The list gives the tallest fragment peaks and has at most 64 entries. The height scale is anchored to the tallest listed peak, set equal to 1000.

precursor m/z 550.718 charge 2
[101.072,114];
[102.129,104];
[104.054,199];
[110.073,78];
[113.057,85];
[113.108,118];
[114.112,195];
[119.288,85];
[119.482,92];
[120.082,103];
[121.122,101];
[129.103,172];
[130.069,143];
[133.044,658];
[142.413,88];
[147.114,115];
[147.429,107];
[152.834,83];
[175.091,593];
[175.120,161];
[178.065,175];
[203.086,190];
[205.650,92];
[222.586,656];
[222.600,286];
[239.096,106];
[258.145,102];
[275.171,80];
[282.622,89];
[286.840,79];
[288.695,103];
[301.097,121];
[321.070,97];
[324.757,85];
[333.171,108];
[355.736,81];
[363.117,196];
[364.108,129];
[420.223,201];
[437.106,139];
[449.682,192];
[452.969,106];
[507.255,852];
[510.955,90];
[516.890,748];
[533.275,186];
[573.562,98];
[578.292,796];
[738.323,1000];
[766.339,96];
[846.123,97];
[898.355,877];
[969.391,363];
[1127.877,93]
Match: MAC(cam)C(cam)ASGSTR (confidence 99%)
PTMs: carbamidomethylation on C3 and carbamidomethylation on C4 | Elemental formula: C39H69N15O16S3 | Calculated mass: 1099.4209 Da | Matched intensity: 53% | Precursor neutral mass: 1099.421 Da
Labelled peaks:
* 104.054 = M immonium
* 133.044 = C(cam) immonium
* 175.091 = a2
* 175.120 = y1
* 203.086 = b2
* 321.070 = C(cam)C(cam) internal
* 363.117 = b3
* 420.223 = y4
* 449.682 = y8^2
* 507.255 = y5
* 578.292 = y6
* 738.323 = y7
* 898.355 = y8
* 969.391 = y9

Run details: Sample: Homo sapiens. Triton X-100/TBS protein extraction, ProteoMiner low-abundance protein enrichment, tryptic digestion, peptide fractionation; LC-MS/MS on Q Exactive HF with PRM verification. Conditions of this sample: material: kidney tissue; method: LC-MS/MS, Q Exactive HF. Fragmented by HCD.